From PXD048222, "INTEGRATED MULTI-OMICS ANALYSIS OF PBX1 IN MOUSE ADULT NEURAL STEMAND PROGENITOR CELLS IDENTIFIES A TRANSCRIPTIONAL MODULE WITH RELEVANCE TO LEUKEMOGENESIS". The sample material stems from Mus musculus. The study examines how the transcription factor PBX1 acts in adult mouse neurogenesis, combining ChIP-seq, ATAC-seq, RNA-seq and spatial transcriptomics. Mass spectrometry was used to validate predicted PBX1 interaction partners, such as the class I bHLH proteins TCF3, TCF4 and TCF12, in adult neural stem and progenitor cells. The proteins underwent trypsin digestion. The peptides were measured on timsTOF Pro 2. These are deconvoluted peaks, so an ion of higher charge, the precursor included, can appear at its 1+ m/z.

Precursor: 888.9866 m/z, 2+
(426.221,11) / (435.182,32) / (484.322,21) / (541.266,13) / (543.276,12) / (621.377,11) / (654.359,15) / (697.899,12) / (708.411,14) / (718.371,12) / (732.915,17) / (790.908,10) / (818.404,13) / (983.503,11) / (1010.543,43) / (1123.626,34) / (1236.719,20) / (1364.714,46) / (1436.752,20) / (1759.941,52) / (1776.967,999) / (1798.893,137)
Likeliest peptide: NAQAGVLISTNSHPVLR
Certainty: fairly high
Other candidates: -
Calculated mass: 1775.9642 Da
Matched intensity: 75%
Backbone bonds with an ion: 6 of 16
Protein's organism: Mus musculus
Observed mass: 1775.959 Da
Order taken from the database: N1-V6, S9-N11, P14-R17
Fragment ions: y4 = 484.32, y5 = 621.38, y6 = 708.41, y9 = 1010.54, y10 = 1123.63, y11 = 1236.72, b6 = 541.27, b7 = 654.36, precursor = 1776.97